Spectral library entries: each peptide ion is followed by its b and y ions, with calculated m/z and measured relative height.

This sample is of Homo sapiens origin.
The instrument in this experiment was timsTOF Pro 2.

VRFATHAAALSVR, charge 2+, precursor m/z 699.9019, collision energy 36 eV
    361.219 (100) [y3]
    616.378 (75) [y6]
    1143.627 (75) [y11]
    925.521 (57) [y9]
    925.500 (55) [b9]
    1038.584 (55) [b10]
    783.426 (49) [b7]
    824.474 (47) [y8]
    474.303 (43) [y4]
    996.559 (43) [y10]
    274.187 (42) [y2]
    712.389 (40) [b6]
    687.415 (26) [y7]
    575.330 (21) [b5]

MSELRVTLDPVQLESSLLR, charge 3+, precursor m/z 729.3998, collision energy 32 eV
    571.797 (100) [b10++]
    575.351 (100) [y5]
    621.332 (98) [b11++]
    473.272 (80) [y8++]
    1045.535 (78) [b9]
    409.243 (74) [y7++]
    523.271 (68) [b9++]
    571.332 (59) [y10++]
    401.287 (52) [y3]
    704.394 (49) [y6]
    617.308 (44) [b5]
    685.388 (44) [y12++]
    930.508 (40) [b8]
    817.478 (33) [y7]
    685.361 (31) [b12++]
    1369.769 (28) [y12]
    716.376 (24) [b6]
    1142.587 (14) [b10]
    488.319 (12) [y4]
    817.424 (12) [b7]
    409.215 (11) [b7++]
    945.536 (11) [y8]
    1044.605 (11) [y9]
    1241.656 (11) [b11]

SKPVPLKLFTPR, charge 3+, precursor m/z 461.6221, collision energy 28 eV
    633.372 (100) [y5]
    971.604 (75) [y8]
    520.288 (71) [y4]
    486.305 (56) [y8++]
    761.467 (38) [y6]
    381.237 (36) [y6++]
    584.366 (31) [y10++]
    373.219 (28) [y3]
    874.551 (28) [y7]
    272.172 (17) [y2]
    622.392 (15) [b6]
    437.779 (14) [y7++]
    750.487 (12) [b7]
    505.823 (10) [b9++]
    412.255 (9) [b4]
    535.840 (5) [y9++]